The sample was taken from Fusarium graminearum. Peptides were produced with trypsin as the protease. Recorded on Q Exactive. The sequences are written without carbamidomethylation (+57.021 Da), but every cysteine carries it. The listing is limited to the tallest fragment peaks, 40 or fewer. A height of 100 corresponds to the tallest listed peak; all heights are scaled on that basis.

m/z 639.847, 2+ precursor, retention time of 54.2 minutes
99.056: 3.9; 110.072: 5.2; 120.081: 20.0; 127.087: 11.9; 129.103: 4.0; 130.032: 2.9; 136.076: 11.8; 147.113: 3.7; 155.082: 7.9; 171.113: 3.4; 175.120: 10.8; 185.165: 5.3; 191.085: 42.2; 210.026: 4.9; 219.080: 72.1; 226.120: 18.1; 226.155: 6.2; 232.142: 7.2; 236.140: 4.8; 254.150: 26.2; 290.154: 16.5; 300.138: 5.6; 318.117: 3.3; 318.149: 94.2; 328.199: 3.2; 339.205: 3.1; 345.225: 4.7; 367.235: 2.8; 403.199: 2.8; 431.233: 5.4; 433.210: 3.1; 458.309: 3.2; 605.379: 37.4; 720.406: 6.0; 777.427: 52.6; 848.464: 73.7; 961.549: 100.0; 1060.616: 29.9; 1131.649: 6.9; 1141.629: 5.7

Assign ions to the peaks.
| m/z | ion |
|---|---|
| 175.12 | y1 +R |
| 232.14 | y2 +G |
| 345.23 | y3 +L |
| 458.31 | y4 +L |
| 605.38 | y5 +F |
| 720.41 | y6 +D |
| 777.43 | y7 +G |
| 848.46 | y8 +A |
| 961.55 | y9 +L |
| 1060.62 | y10 +V |
| 1131.65 | y11 +A |
| 219.08 | b2 +M[+15.9949]A |
| 318.15 | b3 +V |
| 431.23 | b4 +L |
| 328.20 | y3-NH3 |
| 155.08 | b2-CH4SO |
| 254.15 | b3-CH4SO |
| 300.14 | b3-H2O |
| 367.24 | b4-CH4SO |
| 191.09 | a2 |
| 290.15 | a3 |
| 171.11 | int AV |
| 433.21 | int GDFL |
| 120.08 | imm F |

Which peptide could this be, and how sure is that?
1. M[+15.9949]AVLAGDFLLGR (confidence 99%)

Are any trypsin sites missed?
There are none.

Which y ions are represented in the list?
y1, y2, y3, y4, y5, y6, y7, y8, y9, y10 and y11.

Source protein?
Uncharacterized protein (FUG_LOCUS562294, A0A4U9F5E6, Gibberella zeae), residues 238 to 249.

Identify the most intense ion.
The ion y9 accounts for m/z 961.549: the last 9 residues (LAGDFLLGR), charge 1+.